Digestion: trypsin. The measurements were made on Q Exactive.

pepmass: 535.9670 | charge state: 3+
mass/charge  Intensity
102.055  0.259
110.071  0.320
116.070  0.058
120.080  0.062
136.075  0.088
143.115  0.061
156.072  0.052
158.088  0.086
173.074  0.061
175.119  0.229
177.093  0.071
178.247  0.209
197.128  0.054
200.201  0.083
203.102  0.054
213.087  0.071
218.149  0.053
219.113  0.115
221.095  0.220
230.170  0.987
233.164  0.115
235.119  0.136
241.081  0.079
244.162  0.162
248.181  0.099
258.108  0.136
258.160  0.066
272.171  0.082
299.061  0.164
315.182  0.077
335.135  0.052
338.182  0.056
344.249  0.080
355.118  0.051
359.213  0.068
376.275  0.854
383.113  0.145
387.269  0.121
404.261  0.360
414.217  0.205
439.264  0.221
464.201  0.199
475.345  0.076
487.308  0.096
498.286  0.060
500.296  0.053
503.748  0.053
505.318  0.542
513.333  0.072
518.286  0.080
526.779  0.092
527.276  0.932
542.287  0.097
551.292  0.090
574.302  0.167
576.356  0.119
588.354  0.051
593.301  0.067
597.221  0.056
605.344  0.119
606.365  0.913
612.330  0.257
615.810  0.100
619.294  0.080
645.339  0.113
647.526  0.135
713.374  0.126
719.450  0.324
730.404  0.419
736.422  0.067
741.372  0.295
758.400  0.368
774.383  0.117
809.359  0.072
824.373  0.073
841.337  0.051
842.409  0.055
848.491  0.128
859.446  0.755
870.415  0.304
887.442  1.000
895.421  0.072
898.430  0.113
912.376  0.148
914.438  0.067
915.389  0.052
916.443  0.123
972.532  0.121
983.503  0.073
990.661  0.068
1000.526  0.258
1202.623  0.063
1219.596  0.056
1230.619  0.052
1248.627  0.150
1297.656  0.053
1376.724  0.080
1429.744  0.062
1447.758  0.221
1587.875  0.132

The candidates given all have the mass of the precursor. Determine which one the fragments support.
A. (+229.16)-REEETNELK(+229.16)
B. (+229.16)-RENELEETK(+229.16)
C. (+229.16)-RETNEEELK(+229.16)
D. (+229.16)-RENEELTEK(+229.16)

D, (+229.16)-RENEELTEK(+229.16). Matched b and y ions: 4 for A, 9 for B, 6 for C and 13 for D.

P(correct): 0.99
Labelled peaks:
* 102.055 = imm. E
* 230.170 = tag ion
* 258.160 = b2++
* 315.182 = b3++
* 376.275 = y1
* 487.308 = y2-H2O
* 498.286 = b2-NH3
* 505.318 = y2
* 542.287 = b7-H2O++
* 551.292 = b7++
* 588.354 = y3-H2O
* 606.365 = y3
* 612.330 = b3-NH3
* 615.810 = b8++
* 719.450 = y4
* 730.404 = a4
* 741.372 = b4-NH3
* 758.400 = b4
* 848.491 = y5
* 859.446 = a5
* 870.415 = b5-NH3
* 887.442 = b5
* 972.532 = a6
* 983.503 = b6-NH3
* 1000.526 = b6
* 1202.623 = a8
* 1230.619 = b8